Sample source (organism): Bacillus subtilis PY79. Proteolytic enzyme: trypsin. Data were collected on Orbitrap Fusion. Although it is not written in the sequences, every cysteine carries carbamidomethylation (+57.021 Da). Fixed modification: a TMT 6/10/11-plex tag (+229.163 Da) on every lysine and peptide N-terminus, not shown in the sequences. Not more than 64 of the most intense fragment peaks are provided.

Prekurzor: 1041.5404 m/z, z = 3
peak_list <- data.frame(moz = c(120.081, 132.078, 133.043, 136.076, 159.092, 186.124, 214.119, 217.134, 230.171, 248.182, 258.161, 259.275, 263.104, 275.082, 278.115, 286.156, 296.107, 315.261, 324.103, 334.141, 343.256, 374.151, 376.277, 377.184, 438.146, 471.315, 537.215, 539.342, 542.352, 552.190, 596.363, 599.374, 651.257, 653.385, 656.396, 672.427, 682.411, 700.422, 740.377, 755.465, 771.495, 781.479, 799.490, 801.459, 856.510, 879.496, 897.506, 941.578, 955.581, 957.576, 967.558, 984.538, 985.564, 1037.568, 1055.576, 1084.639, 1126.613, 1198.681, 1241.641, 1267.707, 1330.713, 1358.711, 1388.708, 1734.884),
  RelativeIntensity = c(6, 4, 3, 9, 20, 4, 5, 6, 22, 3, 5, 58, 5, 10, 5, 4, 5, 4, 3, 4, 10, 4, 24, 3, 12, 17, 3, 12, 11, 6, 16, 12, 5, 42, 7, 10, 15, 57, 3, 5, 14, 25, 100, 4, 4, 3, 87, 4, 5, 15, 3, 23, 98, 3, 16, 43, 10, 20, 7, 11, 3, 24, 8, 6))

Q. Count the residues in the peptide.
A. 24 amino acid residues.

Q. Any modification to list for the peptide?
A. The answer is no.

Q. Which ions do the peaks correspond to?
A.
376.277,y_1 +K
539.342,y_2 +Y
596.363,y_3 +G
653.385,y_4 +G
897.506,y_6 +PF
984.538,y_7 +S
1055.576,y_8 +A
1126.613,y_9 +A
1241.641,y_10 +D
1388.708,y_11 +F
343.256,b_1 +L
471.315,b_2 +Q
542.352,b_3 +A
599.374,b_4 +G
700.422,b_5 +T
799.490,b_6 +V
985.564,b_7 +W
1084.639,b_8 +V
1198.681,b_9 +N
1358.711,b_10 +C
1734.884,b_13 +YNV
1037.568,y_8-H2O
682.411,b_5-H2O
781.479,b_6-H2O
967.558,b_7-H2O
315.261,a_1
672.427,a_5
771.495,a_6
957.576,a_7
1330.713,a_10
186.124,VN-CO internal
214.119,VN internal
258.161,VW-CO internal
263.104,FD internal
275.082,NC internal
278.115,YN internal
286.156,VW internal
296.107,CY-CO internal
324.103,CY internal
334.141,FDA internal
374.151,VNC internal
377.184,YNV internal
438.146,NCY internal
537.215,VNCY internal
552.190,NCYN internal
120.081,immonium F
133.043,immonium C(cam)
136.076,immonium Y
159.092,immonium W
230.171,tag ion

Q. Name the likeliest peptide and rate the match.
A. LQAGTVWVNCYNVFDAASPFGGYK
Confidence: very likely, 90%

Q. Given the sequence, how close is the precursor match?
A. The m/z calculates to 1041.5319, so the error is +8.2 ppm.

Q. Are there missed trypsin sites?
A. None present.

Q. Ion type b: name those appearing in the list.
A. b1, b2, b3, b4, b5, b6, b7, b8, b9, b10 and b13.